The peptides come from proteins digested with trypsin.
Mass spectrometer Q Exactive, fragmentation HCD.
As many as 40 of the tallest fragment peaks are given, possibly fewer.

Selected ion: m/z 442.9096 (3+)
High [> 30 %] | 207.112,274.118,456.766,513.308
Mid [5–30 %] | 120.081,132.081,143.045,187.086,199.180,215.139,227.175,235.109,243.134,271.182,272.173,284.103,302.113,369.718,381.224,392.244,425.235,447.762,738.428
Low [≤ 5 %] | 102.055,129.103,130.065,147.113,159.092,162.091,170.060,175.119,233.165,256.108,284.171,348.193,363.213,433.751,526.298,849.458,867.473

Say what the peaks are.
* 102.055 = immonium E
* 159.092 = immonium W
* 175.119 = y1
* 215.139 = internal-IE-CO
* 243.134 = internal-IE
* 271.182 = y4^2+
* 272.173 = y2
* 274.118 = a2
* 284.103 = b2-H2O
* 302.113 = b2
* 392.244 = y6^2+
* 447.762 = y7-H2O^2+
* 456.766 = y7^2+
* 513.308 = y8^2+

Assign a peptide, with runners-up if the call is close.
DWIELELRPR (confidence 0.99)
Probable second peptide in the scan: SFIIEPFIPHK [z=3] - y1 147.113, b2 235.109, y2 284.171, b3 348.193, y3 381.224, y6 738.428, y7 867.473